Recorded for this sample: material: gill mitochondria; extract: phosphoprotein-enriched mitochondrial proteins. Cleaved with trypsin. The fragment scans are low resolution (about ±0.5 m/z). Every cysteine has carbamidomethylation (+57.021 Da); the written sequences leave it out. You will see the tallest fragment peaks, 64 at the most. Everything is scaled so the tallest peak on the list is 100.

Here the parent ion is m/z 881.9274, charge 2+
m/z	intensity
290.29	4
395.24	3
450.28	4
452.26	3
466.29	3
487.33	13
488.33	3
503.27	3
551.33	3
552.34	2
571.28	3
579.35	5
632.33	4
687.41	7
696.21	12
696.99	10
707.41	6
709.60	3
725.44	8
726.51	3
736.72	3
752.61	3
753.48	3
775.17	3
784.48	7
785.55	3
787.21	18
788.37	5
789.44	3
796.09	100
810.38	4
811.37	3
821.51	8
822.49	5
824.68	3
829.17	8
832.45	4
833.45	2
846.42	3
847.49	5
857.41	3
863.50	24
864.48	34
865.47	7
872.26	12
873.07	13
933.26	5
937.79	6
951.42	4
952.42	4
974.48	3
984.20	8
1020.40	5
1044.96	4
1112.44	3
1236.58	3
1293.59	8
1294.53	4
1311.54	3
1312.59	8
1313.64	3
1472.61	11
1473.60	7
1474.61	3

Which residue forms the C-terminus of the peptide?
R, arginine.

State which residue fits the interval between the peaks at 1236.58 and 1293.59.
The two peaks differ by 57.01; this matches glycine (G), residue mass 57.02.

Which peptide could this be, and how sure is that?
TAPSLGTDSTSIEDVNR
Estimated confidence: 0.99

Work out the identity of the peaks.
796.09 → y15²⁺
787.21 → y15-H2O²⁺
873.07 → precursor-H2O²⁺
725.44 → b8-H2O
1293.59 → y12
1020.40 → y9
1294.53 → y12 iso1
632.33 → y5
832.45 → y7
503.27 → y4
1236.58 → y11
452.26 → b5-H2O
726.51 → b8-H2O iso1
833.45 → y7 iso1

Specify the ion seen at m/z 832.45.
It is y7 at m/z 832.45: the last 7 residues (SIEDVNR), charge 1+.

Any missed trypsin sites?
No.

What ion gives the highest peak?
m/z 796.09 corresponds to y15²⁺, i.e. the last 15 residues (PSLGTDSTSIEDVNR), charge 2+.

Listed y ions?
y4, y5, y7, y9, y11, y12 and y15.